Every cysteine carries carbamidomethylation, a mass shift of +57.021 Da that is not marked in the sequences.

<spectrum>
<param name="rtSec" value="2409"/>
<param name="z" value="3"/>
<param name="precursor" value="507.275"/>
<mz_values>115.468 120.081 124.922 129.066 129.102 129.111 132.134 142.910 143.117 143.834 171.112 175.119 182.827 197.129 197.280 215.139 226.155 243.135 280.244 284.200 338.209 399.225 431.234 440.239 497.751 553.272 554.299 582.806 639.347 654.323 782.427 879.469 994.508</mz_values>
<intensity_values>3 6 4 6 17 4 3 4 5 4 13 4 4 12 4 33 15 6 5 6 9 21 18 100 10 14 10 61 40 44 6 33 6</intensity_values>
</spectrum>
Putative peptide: EILGLDPKTTYNR - 0.99
Modified residues: none | Calculated monoisotopic mass: 1518.8042 Da | Intensity explained: 86% | Backbone bonds with an ion: 9 of 12 | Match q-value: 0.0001 | Protein: GDP-fucose protein O-fucosyltransferase 2 (POFUT2, Q9Y2G5) | Organism: Homo sapiens | Measured neutral mass: 1518.803 Da | Stretches of unproven order: E1-I2, T10-N12
Peaks accounted for:
143.117 → internal-LG-CO
171.112 → internal-LG
175.119 → y1
215.139 → a2
226.155 → internal-PK
243.135 → b2
284.200 → internal-ILG
338.209 → b3-H2O
399.225 → internal-LGLD
431.234 → y7-H2O^2+
440.239 → y7^2+
497.751 → y8^2+
553.272 → y4
554.299 → y9^2+
582.806 → y10^2+
639.347 → y11^2+
654.323 → y5
782.427 → y6
879.469 → y7
994.508 → y8

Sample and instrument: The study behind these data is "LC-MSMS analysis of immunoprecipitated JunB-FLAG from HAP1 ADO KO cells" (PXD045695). Sample from Homo sapiens. Sample details: strain: HAP1; material: cells; genotype: ADO knockout, transfected with JUNB-FLAG plasmid; health: chronic myelogenous leukemia derived cell line; treatment: non-targeting control siRNA; dose: 25 nM siRNA; medium: IMDM; extract: JUNB-FLAG immunoprecipitation (Flag-Trap), Arg-C digest. Note that the data were acquired on Orbitrap Eclipse with HCD fragmentation.